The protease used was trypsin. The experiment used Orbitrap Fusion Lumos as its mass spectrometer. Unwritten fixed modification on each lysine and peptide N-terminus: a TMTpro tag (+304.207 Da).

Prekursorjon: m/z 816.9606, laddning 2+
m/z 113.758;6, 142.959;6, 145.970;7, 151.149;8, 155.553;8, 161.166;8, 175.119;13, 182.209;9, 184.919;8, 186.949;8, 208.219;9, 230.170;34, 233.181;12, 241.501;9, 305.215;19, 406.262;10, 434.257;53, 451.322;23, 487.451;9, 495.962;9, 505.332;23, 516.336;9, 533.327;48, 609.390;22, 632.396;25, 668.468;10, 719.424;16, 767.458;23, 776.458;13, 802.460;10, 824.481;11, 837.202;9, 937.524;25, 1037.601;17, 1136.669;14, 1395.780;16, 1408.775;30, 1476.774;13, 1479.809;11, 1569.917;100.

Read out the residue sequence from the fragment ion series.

Taking the precursor at m/z 816.9606 with its charge of 2+, we get a neutral mass of 1631.907 Da.

The y series goes from the C-terminus, and its starting value is water plus a proton (19.018):
y1 451.322: +432.304 = K(+304.21)
y3 609.390: +158.068 = possibly A + S, or G + T
y5 767.458: +158.068 = possibly A + S, or G + T
Remaining mass between the last y ion and MH+: 865.46 = an unresolved gap

b fragments, read from the N-terminus, starting with one proton (1.007):
b1 434.257: +433.250 = E with the terminal +304.21
b2 533.327: +99.070 = V
b3 632.396: +99.069 = V
b4 719.424: +87.028 = S

From b 719.424, y 767.458 and the neutral mass: 147.04 = M(+15.99)

That gives EVVSM[+15.9949]<158.068><158.068>K; these steps do not settle the rest.

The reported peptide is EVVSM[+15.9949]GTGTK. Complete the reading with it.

158.068: GT, 158.069 by calculation
158.068: GT, 158.069 by calculation
Whole peptide: calculated 1631.905 Da, measured 1631.907.

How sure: 99%
Matched peaks: 305.22 tag ion, 406.26 a1, 434.26 b1, 451.32 y1, 505.33 a2, 533.33 b2, 609.39 y3, 632.40 b3, 719.42 b4, 767.46 y5, 802.46 b5-CH4SO, 937.52 y7-CH4SO